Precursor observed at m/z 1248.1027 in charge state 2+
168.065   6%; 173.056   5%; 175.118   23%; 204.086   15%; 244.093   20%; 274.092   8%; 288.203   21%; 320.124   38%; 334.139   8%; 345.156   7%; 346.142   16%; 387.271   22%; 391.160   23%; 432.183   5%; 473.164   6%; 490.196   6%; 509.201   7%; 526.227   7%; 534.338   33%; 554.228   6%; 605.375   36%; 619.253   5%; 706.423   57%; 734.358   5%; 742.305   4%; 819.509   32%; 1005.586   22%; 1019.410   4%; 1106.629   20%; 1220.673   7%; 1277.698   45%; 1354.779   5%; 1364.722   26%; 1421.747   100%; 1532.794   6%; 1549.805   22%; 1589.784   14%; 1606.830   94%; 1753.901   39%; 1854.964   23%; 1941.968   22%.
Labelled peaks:
- 175.118: y1 +R
- 288.203: y2 +L
- 387.271: y3 +V
- 534.338: y4 +F
- 605.375: y5 +A
- 706.423: y6 +T
- 819.509: y7 +L
- 1005.586: y8 +W
- 1106.629: y9 +T
- 1220.673: y10 +N
- 1277.698: y11 +G
- 1364.722: y12 +S
- 1421.747: y13 +G
- 1549.805: y14 +Q
- 1606.830: y15 +G
- 1753.901: y16 +F
- 1854.964: y17 +T
- 1941.968: y18 +S
- 320.124: b3 +FDG
- 391.160: b4 +A
- 554.228: b5 +Y
- 742.305: b7 +ST
- 1532.794: y14-NH3
- 1589.784: y15-NH3
- 526.227: a5
- 173.056: int. DG
- 244.093: int. DGA
Sequences that fit:
  FDGAYSTFGQGSGNTWLTAFVLR [0.99]
Calculated mass: 2494.1917 Da
Share of listed intensity explained: 88%
Cleavages seen: 20 of 22
Peptide ends: one end was not made by the enzyme
Order not fixed by the main ion series: F1-G3

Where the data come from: Source organism: Salmo salar. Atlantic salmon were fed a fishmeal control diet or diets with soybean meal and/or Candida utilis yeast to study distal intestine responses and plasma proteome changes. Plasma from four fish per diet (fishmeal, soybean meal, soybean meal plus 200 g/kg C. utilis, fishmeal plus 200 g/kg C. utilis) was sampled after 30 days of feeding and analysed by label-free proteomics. The peptides come from proteins digested with trypsin. Note that the instrument was Q Exactive.